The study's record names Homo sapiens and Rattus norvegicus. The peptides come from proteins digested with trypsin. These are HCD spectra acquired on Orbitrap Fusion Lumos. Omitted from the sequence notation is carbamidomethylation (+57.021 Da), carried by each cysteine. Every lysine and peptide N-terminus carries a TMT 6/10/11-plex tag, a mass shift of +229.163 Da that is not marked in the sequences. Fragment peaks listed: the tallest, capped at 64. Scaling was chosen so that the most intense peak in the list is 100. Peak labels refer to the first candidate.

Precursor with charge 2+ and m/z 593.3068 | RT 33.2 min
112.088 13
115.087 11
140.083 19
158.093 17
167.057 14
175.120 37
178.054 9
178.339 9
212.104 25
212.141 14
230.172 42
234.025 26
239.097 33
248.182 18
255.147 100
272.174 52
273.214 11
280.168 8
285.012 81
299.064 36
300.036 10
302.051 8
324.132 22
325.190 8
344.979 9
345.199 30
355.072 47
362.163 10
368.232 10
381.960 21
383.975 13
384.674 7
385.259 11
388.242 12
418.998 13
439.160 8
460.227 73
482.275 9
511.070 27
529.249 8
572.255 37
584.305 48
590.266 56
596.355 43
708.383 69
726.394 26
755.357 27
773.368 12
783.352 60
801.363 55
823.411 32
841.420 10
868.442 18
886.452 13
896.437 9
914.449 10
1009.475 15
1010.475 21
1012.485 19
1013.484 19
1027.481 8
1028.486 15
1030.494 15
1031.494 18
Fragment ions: none
First choice: not identified
Neutral mass: 1184.599 Da